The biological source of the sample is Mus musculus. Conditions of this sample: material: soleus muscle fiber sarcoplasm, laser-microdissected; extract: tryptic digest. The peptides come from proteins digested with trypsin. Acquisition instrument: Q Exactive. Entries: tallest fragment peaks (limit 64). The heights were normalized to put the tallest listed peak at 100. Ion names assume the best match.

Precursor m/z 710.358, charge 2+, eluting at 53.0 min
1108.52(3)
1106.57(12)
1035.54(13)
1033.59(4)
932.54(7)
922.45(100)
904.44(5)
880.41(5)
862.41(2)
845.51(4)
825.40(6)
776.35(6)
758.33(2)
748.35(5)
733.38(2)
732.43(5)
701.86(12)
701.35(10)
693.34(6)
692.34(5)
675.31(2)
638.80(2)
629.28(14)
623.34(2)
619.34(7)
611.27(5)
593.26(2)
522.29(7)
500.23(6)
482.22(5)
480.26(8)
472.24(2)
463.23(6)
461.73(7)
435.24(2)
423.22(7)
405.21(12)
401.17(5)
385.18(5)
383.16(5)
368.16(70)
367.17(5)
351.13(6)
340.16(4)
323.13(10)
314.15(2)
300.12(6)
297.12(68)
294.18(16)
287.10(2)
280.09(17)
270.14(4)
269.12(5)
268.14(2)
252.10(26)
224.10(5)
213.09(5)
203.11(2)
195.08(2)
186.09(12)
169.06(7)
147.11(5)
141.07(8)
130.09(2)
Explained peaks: y1 = 147.11; y2 = 294.18; y3 = 423.22; y4 = 522.29; y5 = 623.34; y7 = 825.40; y8 = 922.45; y8^2+ = 461.73; y9 = 1035.54; y10 = 1106.57; b1 = 186.09; b2 = 314.15; b3 = 385.18; y1-17 = 130.09; y3-18 = 405.21; y6-17 = 693.34; y8-18 = 904.44; b2-17 = 297.12; b3-18 = 367.17; b3-17 = 368.16; b4-18 = 480.26; b6-18 = 692.34; b8-18 = 880.41; b10-18 = 1108.52; precursor-18^2+ = 701.35; internal PD = 213.09; internal PDS = 300.12; internal PDST = 401.17; internal PDSTV = 500.23; internal PDSTVE = 629.28; precursor-18^2+ 13C = 701.86
Plausible peptides: {"(cam)-QQAIPDSTVEFK": 0.65, "something else": 0.35}